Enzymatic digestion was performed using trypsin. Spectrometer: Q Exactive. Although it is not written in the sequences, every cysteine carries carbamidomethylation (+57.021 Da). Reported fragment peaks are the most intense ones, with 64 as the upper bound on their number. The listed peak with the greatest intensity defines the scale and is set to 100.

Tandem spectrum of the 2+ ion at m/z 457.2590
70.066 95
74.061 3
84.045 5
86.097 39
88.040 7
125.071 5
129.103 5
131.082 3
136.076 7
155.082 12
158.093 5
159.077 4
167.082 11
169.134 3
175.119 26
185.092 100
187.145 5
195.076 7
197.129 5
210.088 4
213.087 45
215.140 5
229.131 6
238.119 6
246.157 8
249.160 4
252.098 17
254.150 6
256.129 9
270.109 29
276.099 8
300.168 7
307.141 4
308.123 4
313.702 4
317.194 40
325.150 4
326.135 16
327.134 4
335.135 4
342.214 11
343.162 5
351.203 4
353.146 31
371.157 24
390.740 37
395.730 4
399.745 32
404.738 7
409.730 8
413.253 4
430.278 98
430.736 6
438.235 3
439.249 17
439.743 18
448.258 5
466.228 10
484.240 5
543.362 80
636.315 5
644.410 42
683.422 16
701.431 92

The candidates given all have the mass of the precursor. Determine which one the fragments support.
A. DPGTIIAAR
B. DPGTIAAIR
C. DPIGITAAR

(A)
Number of matched b and y ions: 12 for A, 10 for B and 6 for C.

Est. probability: 99%
Fragment matches: 70.066 = immonium P, 74.061 = immonium T, 86.097 = immonium L/I, 88.040 = a1+, 131.082 = internal GT-CO, 155.082 = internal PG, 158.093 = y1-NH3+, 159.077 = internal GT, 175.119 = y1+, 185.092 = a2+, 187.145 = internal TI-CO, 195.076 = b2-H2O+, 197.129 = internal TI-H2O, 213.087 = b2+, 215.140 = internal TI, 229.131 = y2-NH3+, 238.119 = internal PGT-H2O, 246.157 = y2+, 252.098 = b3-H2O+, 256.129 = internal PGT, 270.109 = b3+, 300.168 = y3-NH3+, 313.702 = y6-H2O++, 317.194 = y3+, 342.214 = y7-H2O++, 343.162 = a4+, 353.146 = b4-H2O+, 371.157 = b4+, 390.740 = y8-H2O++, 399.745 = y8++, 413.253 = y4-NH3+, 430.278 = y4+, 448.258 = precursor-H2O++, 466.228 = b5-H2O+, 484.240 = b5+, 543.362 = y5+, 644.410 = y6+, 683.422 = y7-H2O+, 701.431 = y7+